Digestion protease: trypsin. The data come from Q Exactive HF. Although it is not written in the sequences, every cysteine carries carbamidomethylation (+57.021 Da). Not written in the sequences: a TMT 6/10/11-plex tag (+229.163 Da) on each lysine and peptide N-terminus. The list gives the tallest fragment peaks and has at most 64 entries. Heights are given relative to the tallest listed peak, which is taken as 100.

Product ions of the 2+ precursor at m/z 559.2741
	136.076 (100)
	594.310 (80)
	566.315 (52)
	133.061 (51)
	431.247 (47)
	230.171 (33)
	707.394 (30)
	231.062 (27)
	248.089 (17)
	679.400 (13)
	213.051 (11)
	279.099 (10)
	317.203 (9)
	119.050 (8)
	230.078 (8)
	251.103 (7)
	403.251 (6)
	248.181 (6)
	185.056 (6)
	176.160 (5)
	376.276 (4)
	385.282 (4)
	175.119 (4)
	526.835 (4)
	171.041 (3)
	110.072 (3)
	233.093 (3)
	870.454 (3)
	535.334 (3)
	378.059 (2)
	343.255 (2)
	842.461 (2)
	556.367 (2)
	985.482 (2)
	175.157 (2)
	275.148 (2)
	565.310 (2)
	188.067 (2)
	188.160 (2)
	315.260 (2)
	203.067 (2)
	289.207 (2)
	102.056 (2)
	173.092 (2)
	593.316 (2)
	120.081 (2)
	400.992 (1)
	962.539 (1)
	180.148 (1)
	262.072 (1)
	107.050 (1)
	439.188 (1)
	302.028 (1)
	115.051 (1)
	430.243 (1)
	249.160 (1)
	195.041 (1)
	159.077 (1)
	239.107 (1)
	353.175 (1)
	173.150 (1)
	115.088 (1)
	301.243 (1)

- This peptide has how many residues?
  The peptide has 7 residues.

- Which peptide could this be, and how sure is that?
  - SNYLYDN	98%

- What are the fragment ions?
  115.05: y1-H2O
133.06: y1
136.08: immonium Y
230.08: y2-H2O
230.17: tag ion
231.06: y2-NH3
248.09: y2
251.10: int(YD-CO)
279.10: int(YD)
289.21: a1
317.20: b1
403.25: a2
431.25: b2
566.32: a3
594.31: b3
679.40: a4
707.39: b4
842.46: a5
870.45: b5
985.48: b6

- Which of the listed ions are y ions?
  y1 and y2.

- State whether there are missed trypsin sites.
  It has none.

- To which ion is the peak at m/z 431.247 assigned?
  Assignment for m/z 431.247: b2, i.e. the first 2 residues (SN), charge 1+.